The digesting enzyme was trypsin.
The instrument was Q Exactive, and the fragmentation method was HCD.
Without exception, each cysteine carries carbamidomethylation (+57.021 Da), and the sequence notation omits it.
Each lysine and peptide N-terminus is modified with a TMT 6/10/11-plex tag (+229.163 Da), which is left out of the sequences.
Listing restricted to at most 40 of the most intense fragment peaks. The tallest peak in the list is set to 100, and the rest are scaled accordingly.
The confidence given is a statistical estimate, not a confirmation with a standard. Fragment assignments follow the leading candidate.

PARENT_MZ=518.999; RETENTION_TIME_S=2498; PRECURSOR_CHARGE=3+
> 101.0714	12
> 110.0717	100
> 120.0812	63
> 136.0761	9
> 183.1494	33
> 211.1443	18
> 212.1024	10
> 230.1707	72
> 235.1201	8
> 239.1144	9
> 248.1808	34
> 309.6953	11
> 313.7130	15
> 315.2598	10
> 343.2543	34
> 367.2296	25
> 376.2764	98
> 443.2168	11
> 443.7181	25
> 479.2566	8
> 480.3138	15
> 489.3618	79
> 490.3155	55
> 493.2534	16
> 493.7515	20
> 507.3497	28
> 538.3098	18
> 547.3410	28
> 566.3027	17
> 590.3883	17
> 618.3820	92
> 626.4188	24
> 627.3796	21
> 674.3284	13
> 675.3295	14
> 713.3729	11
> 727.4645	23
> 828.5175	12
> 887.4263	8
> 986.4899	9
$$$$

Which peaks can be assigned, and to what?
101.07: imm Q; 110.07: imm H; 120.08: imm F; 183.15: int. PL-28; 211.14: int. PL; 230.17: tag ion; 239.11: int. TH; 313.71: y3(2+); 315.26: a1; 343.25: b1; 376.28: y1; 489.36: y2; 590.39: a3; 618.38: b3; 626.42: y3; 727.46: y4; 828.52: b5

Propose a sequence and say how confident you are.
LFQPLTHLK
Confidence in the match: confident, 99%